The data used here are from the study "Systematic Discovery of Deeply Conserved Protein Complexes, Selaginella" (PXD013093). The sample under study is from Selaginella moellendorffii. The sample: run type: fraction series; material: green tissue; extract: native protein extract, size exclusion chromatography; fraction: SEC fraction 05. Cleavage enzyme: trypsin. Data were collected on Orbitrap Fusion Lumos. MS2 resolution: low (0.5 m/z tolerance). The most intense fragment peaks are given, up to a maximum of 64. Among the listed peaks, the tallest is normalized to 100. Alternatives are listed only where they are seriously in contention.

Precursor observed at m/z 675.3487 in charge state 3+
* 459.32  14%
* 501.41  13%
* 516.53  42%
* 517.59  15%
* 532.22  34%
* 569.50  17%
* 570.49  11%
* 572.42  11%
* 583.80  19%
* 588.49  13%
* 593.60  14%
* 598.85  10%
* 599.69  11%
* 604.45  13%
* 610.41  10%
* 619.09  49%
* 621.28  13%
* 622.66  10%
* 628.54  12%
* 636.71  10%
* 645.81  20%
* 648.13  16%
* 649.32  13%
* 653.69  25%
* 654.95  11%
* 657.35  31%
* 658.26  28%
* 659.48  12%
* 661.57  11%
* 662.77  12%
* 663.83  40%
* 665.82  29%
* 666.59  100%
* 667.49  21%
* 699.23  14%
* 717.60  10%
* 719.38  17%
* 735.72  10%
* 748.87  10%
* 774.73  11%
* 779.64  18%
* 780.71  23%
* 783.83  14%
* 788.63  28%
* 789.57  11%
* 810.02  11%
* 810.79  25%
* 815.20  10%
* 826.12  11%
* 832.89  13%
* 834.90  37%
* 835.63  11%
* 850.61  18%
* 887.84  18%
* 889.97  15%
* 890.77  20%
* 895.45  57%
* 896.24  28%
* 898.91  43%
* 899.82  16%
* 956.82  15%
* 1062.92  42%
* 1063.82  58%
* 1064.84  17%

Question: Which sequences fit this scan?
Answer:
  LDQGDVVDHSAVLSELQAK - 99%

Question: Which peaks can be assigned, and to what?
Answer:
619.09  b12++
898.91  y17++
834.90  y16++
788.63  y7
569.50  b11++
459.32  y4
588.49  y5
789.57  y7 iso1

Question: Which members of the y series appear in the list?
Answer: y4, y5, y7, y16 and y17.

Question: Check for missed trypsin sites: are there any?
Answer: None present.

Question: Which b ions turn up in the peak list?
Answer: b11 and b12.

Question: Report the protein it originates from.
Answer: RING-Gid-type domain-containing protein (SELMODRAFT_101739, D8QYD4), residues 42 to 60.